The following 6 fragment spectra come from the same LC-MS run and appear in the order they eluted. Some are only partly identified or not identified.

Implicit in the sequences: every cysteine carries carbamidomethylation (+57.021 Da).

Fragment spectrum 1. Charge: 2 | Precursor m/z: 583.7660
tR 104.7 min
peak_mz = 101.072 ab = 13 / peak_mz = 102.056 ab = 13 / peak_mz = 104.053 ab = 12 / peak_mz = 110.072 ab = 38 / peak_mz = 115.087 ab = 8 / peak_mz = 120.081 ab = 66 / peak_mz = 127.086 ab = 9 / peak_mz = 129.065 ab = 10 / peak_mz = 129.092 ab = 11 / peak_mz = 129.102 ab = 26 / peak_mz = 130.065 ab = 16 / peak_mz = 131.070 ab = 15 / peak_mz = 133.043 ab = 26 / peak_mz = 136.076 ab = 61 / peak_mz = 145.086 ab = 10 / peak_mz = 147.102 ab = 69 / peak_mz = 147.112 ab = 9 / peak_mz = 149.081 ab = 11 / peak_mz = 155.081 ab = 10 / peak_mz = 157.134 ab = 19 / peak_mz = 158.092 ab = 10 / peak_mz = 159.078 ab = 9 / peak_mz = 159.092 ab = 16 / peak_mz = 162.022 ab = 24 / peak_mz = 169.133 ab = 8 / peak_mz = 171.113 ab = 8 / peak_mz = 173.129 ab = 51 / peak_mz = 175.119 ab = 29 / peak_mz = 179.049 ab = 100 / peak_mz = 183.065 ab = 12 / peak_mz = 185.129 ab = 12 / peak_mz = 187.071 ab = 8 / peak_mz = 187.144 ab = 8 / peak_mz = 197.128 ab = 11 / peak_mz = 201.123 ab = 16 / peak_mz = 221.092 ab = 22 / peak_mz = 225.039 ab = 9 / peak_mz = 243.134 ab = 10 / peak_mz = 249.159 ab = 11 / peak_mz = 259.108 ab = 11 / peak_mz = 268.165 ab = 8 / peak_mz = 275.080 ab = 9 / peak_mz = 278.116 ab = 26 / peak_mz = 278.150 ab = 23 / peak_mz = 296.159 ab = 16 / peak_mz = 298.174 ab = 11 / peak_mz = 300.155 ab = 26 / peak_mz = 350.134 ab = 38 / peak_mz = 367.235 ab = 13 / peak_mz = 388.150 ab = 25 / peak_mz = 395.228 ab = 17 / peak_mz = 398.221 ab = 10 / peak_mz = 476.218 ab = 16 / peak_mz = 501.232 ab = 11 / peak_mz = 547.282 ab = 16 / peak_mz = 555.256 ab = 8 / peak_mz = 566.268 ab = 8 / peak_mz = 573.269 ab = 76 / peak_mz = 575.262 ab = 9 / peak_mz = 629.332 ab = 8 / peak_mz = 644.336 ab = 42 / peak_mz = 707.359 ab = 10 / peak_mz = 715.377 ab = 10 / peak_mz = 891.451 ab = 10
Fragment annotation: 179.049 is y1 | 278.116 is y2 | 476.218 is y4 | 573.269 is y5 | 221.092 is b2 | 350.134 is b3 | 555.256 is y5-H2O | 278.150 is internal PPT-H2O | 296.159 is internal PPT | 298.174 is internal PTV | 300.155 is internal GEL | 395.228 is internal PPTV | 102.056 is imm. E | 104.053 is imm. M | 133.043 is imm. C(cam) | 136.076 is imm. Y
Ranking: {"YGELMPPTVC": "almost certain, 99%"}

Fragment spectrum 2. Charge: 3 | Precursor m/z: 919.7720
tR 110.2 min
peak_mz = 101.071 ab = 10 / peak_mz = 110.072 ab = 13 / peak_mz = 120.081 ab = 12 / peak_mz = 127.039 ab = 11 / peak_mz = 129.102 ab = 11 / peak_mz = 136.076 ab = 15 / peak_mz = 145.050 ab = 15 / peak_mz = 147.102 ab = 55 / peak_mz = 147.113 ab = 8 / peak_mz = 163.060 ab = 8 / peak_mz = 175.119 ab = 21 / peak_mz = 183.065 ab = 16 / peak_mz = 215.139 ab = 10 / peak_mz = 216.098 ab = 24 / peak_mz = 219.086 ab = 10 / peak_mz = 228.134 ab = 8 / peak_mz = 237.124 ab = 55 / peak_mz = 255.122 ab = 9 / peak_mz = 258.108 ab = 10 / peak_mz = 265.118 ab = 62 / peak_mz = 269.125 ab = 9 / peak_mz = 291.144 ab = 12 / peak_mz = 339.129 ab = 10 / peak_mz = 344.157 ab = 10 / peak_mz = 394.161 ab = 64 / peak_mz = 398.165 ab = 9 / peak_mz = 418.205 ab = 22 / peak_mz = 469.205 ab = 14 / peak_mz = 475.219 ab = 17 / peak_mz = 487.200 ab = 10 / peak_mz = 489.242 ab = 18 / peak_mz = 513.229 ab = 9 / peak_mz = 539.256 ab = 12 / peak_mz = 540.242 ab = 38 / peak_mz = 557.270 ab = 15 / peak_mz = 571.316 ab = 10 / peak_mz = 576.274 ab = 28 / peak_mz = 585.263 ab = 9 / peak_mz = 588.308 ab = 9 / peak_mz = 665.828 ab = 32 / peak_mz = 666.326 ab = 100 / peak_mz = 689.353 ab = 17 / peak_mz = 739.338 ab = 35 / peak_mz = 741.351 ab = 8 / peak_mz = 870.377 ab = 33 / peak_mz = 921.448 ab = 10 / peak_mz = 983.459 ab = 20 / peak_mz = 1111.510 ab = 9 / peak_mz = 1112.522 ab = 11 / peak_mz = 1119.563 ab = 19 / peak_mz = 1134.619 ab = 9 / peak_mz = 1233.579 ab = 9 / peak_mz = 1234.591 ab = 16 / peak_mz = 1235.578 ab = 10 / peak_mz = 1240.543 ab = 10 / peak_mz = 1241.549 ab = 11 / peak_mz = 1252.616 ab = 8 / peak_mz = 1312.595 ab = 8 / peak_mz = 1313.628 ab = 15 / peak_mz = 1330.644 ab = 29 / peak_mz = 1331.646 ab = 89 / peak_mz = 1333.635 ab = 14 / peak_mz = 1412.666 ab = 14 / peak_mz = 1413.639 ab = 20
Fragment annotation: 175.119 is y1 | 418.205 is y4 | 489.242 is y5 | 576.274 is y6 | 739.338 is y7 | 870.377 is y8 | 983.459 is y9 | 216.098 is b2 | 344.157 is b4 | 557.270 is b7 | 741.351 is b9 | 269.125 is b3-H2O | 398.165 is b5-NH3 | 469.205 is b6-NH3 | 539.256 is b7-H2O | 540.242 is b7-NH3 | 258.108 is internal GEA | 101.071 is imm. Q | 136.076 is imm. Y
Ranking: {"NTAGAAAP[Oxidation]AASGEASVTAEQLMYSAGGER selected as M+3": "highly likely, 90%"}

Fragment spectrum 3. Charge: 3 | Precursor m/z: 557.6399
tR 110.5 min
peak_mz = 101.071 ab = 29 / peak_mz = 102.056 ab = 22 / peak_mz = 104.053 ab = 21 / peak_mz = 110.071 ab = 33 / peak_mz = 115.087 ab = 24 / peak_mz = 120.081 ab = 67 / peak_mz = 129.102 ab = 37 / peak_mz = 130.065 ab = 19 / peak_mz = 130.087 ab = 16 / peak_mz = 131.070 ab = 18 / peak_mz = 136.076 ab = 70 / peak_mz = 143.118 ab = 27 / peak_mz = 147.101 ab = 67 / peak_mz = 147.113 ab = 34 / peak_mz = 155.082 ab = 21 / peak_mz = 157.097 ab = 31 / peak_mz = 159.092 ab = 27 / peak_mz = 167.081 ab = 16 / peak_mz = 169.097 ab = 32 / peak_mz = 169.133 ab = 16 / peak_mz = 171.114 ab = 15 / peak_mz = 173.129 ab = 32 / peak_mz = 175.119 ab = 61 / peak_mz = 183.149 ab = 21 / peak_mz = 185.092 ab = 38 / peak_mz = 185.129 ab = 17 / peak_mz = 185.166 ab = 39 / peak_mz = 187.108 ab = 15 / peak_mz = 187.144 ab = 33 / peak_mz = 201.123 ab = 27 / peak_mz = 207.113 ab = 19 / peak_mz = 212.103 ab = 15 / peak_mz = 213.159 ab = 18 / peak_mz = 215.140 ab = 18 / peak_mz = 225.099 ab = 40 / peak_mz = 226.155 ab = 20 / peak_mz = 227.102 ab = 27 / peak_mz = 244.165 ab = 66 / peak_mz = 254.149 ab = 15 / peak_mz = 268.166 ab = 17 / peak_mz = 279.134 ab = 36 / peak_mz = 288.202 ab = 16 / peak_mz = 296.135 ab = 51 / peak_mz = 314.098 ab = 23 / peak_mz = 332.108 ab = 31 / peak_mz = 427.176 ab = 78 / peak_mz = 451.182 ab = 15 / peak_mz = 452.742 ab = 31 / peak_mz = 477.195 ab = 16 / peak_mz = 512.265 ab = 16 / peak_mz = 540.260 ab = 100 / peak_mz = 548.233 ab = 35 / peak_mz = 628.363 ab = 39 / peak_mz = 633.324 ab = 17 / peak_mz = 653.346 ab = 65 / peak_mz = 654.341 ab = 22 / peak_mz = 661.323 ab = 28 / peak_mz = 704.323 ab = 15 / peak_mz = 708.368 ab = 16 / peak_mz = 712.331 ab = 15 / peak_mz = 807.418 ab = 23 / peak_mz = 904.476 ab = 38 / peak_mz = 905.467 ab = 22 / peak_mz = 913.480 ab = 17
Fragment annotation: 147.113 is y1 | 244.165 is y2 | 807.418 is y7 | 904.476 is y8 | 452.742 is y8++ | 225.099 is b2 | 296.135 is b3 | 427.176 is b4 | 540.260 is b5 | 653.346 is b6 | 129.102 is y1-H2O | 130.087 is y1-NH3 | 226.155 is y2-H2O | 512.265 is a5 | 451.182 is internal SYEA | 477.195 is internal PSYE | 548.233 is internal PSYEA | 661.323 is internal PSYEAL | 102.056 is imm. E | 104.053 is imm. M | 110.071 is imm. H | 136.076 is imm. Y
Ranking: {"SHAMIIIPSYEALPK selected as M+1": "almost certain, 99%"}

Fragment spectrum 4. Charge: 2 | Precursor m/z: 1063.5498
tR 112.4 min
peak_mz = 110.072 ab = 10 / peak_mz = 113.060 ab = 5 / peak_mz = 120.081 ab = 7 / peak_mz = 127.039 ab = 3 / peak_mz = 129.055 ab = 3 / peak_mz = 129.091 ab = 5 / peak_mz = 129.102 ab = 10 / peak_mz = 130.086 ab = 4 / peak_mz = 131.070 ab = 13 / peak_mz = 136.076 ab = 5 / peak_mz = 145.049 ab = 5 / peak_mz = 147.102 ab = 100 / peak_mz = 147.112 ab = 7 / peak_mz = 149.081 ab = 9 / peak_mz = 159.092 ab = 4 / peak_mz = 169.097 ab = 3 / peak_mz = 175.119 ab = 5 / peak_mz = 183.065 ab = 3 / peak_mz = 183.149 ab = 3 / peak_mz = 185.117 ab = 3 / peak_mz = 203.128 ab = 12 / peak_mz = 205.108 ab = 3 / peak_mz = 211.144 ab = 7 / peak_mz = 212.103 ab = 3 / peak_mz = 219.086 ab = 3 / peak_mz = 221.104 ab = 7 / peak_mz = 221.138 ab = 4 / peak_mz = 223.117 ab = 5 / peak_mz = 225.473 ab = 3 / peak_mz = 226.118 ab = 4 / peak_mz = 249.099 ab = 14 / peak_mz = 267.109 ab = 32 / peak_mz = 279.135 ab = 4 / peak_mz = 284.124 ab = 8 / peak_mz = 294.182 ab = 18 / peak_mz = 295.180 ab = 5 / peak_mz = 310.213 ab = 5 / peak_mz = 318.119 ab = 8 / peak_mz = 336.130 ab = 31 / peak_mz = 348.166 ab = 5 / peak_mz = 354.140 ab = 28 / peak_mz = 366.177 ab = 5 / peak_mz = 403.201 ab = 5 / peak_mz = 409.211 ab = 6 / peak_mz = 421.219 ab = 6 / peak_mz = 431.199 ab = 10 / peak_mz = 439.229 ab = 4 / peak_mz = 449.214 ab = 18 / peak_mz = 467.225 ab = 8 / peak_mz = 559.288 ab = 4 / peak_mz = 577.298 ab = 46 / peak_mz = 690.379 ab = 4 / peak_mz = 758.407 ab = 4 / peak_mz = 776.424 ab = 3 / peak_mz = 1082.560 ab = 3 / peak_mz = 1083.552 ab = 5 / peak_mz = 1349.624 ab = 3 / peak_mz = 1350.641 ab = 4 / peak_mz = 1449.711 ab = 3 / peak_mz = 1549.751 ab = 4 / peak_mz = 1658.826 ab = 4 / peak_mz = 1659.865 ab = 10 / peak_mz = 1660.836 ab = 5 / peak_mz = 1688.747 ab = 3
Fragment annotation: 147.112 is y1 | 294.182 is y2 | 409.211 is y3 | 577.298 is y5 | 690.379 is y6 | 1350.641 is y12 | 1449.711 is y13 | 1659.865 is y15 | 267.109 is b2 | 354.140 is b3 | 467.225 is b4 | 776.424 is b7 | 1549.751 is b14 | 129.102 is y1-H2O | 130.086 is y1-NH3 | 559.288 is y5-H2O | 249.099 is b2-H2O | 336.130 is b3-H2O | 449.214 is b4-H2O | 758.407 is b7-H2O | 439.229 is a4 | 169.097 is internal PA | 183.149 is internal LP-CO | 211.144 is internal LP | 284.124 is internal PAD | 310.213 is internal PLV | 110.072 is imm. H | 120.081 is imm. F
Ranking: {"EHSLPLVINN[Deamidated]CSAIPADFK": "about even, 45%", "EHSLPLVIN[Deamidated]NCSAIPADFK": "about even, 40%"}

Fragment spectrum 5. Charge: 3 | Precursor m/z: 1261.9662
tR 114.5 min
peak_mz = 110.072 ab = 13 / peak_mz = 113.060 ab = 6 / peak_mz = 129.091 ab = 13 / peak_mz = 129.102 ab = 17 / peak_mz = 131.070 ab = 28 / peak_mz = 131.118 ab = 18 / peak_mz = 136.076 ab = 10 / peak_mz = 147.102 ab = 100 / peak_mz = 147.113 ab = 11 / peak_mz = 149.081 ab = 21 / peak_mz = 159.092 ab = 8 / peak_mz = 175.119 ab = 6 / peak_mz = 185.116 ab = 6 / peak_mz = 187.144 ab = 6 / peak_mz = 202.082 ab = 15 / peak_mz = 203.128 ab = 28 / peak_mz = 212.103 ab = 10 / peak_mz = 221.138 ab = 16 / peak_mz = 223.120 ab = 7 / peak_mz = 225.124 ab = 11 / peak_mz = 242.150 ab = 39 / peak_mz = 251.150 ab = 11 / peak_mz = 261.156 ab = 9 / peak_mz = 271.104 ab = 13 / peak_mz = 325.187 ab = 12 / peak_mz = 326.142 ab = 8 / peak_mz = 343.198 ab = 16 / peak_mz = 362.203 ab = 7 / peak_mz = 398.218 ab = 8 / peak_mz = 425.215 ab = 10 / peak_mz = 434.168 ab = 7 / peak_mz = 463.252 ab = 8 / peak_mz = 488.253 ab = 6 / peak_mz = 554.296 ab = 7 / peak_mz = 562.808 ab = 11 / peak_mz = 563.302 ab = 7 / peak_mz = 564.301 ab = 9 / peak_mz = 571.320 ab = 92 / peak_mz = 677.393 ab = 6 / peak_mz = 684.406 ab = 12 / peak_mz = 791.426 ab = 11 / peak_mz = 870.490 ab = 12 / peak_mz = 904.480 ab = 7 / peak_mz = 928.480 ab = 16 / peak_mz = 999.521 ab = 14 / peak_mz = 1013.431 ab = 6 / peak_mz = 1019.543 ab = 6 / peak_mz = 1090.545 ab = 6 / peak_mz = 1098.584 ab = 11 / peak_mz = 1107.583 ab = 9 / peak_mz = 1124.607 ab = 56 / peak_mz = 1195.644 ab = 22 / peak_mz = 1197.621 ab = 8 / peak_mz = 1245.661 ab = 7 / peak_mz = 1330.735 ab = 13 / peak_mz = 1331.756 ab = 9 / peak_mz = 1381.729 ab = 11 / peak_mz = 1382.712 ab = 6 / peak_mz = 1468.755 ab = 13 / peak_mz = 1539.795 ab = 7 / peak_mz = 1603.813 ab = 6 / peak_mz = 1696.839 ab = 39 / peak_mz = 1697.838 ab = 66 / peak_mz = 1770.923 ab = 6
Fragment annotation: 147.113 is y1 | 261.156 is y2 | 362.203 is y3 | 463.252 is y4 | 564.301 is y5 | 791.426 is y7 | 928.480 is y8 | 1124.607 is y10 | 562.808 is y10++ | 1195.644 is y11 | 1381.729 is y12 | 1468.755 is y13 | 1539.795 is y14 | 1090.545 is y21++ | 242.150 is b2 | 343.198 is b3 | 1603.813 is b14 | 129.102 is y1-H2O | 1107.583 is y10-NH3 | 554.296 is y10-NH3++ | 225.124 is b2-NH3 | 325.187 is b3-H2O | 488.253 is b4-H2O | 110.072 is imm. H | 136.076 is imm. Y | 159.092 is imm. W
Ranking: {"LQTYGLADNIHYTIGPNAATEASWAPVHNLTTTNK selected as M+1": "highly likely, 90%"}

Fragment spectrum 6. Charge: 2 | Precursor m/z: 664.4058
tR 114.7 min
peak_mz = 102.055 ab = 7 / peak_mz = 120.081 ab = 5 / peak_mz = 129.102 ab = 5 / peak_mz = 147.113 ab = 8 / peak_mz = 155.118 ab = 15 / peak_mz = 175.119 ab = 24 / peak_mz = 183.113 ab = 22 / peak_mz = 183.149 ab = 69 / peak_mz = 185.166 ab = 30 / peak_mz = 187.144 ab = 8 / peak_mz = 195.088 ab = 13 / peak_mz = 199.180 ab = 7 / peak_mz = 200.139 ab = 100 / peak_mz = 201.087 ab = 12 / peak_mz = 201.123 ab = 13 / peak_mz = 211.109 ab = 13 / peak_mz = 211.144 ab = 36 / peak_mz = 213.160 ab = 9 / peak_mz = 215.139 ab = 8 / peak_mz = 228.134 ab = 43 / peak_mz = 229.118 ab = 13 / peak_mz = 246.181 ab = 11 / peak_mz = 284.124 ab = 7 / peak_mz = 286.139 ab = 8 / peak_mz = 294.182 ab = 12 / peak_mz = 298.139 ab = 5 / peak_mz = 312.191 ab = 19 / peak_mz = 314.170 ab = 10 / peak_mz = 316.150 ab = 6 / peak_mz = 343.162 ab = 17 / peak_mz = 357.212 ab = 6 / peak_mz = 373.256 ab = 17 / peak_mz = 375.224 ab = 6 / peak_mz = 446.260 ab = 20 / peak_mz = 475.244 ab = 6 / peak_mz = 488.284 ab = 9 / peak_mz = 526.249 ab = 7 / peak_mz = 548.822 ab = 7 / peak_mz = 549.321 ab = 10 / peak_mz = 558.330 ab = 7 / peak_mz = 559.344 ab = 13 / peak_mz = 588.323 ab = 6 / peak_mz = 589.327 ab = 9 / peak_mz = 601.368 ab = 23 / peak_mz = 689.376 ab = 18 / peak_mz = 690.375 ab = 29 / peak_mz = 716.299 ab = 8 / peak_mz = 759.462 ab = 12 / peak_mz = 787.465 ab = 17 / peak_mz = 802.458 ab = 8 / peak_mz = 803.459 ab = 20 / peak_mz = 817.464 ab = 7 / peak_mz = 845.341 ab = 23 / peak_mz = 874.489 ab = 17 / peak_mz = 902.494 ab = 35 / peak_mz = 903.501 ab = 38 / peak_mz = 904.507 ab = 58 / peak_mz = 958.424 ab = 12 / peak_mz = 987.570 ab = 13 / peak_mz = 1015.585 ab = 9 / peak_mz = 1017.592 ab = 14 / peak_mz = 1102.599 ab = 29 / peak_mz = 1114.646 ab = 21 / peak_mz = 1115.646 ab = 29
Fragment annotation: 175.119 is y1 | 475.244 is y3 | 588.323 is y4 | 689.376 is y5 | 802.458 is y6 | 903.501 is y7 | 213.160 is b2 | 548.822 is y9-NH3++ | 185.166 is a2 | 549.321 is y9-NH3++ iso1 | 589.327 is y4 iso1 | 690.375 is y5 iso1 | 803.459 is y6 iso1 | 904.507 is y7 iso1
Ranking: {"LVPLTITLWNR selected as M+2": "highly likely, 90%"}

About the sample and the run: Taxonomy: Chlamydomonas reinhardtii. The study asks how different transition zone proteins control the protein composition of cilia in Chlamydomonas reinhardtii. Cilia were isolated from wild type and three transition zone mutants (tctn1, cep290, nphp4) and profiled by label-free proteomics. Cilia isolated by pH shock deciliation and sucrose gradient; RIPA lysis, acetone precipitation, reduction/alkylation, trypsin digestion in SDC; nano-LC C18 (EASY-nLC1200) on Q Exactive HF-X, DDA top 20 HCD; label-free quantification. Conditions of this sample: strain: 21gr (CC-1690, mt+); genotype: wild type; material: cilia. Proteins were proteolysed with trypsin. Fragmentation was done with HCD.